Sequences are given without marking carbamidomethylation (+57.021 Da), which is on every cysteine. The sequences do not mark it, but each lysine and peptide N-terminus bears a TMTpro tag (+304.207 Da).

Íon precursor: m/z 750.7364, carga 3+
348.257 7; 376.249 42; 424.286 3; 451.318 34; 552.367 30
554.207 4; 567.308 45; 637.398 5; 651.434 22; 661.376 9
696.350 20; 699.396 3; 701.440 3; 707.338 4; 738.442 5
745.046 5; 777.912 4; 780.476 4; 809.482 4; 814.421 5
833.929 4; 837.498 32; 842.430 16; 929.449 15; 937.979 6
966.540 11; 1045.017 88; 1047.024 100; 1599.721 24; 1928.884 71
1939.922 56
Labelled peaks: 451.318 [y1], 637.398 [y2], 738.442 [y3], 809.482 [y4], 661.376 [y8++], 937.979 [y13++], 376.249 [b1], 699.396 [b4], 814.421 [b5], 929.449 [b6], 348.257 [a1]
Peptide: APPEDDNREIATWK
Reliability: very high, 99%
Other possibilities: n/a
Modified residues: only the fixed ones
Elemental formula: C87[13C]14H158N22[15N]4O31
Calculated monoisotopic mass: 2249.1937 Da
Mass error: -2.8 ppm
Explained intensity: 20%
Cleavages seen: 8 of 13
Source protein: CCR4-NOT transcription complex subunit 1 (CNOT1, A5YKK6)
Protein's organism: Homo sapiens

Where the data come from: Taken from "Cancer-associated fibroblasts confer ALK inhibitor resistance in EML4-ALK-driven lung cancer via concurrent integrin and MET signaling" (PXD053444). Species: Homo sapiens. Conditions of this sample: run type: fraction series; extract: whole proteome (no phospho-enrichment); tmt channels: vehicle (DMSO) or ALK inhibitor (AL1), monoculture or coculture with fibroblasts, 4 replicates each; fraction: 10. Proteins were proteolysed with trypsin. Acquired on Q Exactive.